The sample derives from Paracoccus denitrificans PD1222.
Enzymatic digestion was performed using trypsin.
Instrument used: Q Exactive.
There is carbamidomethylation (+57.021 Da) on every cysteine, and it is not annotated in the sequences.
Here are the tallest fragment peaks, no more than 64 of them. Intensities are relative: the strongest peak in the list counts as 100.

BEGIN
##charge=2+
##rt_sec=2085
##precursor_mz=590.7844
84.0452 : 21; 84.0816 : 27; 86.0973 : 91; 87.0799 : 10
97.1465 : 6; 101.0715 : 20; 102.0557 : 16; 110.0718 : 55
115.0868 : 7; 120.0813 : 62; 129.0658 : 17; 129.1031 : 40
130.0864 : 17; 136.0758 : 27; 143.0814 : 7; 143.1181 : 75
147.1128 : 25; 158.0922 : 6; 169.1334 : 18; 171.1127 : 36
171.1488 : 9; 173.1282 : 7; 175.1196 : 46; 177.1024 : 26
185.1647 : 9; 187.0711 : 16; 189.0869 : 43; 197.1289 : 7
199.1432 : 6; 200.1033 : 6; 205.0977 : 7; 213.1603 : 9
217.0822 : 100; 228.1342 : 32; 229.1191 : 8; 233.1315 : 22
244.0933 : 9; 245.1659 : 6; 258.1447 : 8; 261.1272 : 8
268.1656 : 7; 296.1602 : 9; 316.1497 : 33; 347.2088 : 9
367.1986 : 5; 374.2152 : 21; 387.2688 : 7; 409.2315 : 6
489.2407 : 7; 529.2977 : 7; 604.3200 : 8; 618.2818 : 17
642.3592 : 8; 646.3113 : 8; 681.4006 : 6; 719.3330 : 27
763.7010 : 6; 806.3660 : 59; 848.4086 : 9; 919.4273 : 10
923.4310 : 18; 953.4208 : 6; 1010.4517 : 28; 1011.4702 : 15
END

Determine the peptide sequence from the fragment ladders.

The precursor's neutral mass is 1179.554 Da, given m/z 590.7844 and charge 2+.

y-ion series, C-terminus onward, starting at 19.018 (water plus a proton):
y1 175.1196: +156.1018 = R
y3 374.2152: +199.0956 = a gap consistent with A + Q
y4 489.2407: +115.0255 = D
y5 618.2818: +129.0411 = E
y6 719.3330: +101.0512 = T
y7 806.3660: +87.0330 = S
y8 953.4208: +147.0548 = F
y9 1010.4517: +57.0309 = G
MH+ - last y ion: 170.11 = a gap consistent with A + V, or G + L/I

The b series goes from the N-terminus, and its starting value is a proton (1.007):
b2 171.1127: +170.1054 = a gap consistent with A + V, or G + L/I
b3 228.1342: +57.0215 = G

Together the steps give <170.1054>GFSTED<199.0956>R, with each open stretch written as its mass.

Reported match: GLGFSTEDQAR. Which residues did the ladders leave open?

170.1054: GL, 170.106 by calculation
199.0956: QA, 199.096 by calculation
The whole peptide comes to 1179.552 Da, against 1179.554 measured.

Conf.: 99%
What each peak is: 84.0452 -> imm E-18, 86.0973 -> imm L/I, 101.0715 -> imm Q, 102.0557 -> imm E, 120.0813 -> imm F, 143.1181 -> a2, 158.0922 -> y1-17, 171.1127 -> b2, 175.1196 -> y1, 228.1342 -> b3, 374.2152 -> y3, 489.2407 -> y4, 618.2818 -> y5, 719.3330 -> y6, 806.3660 -> y7, 953.4208 -> y8, 1010.4517 -> y9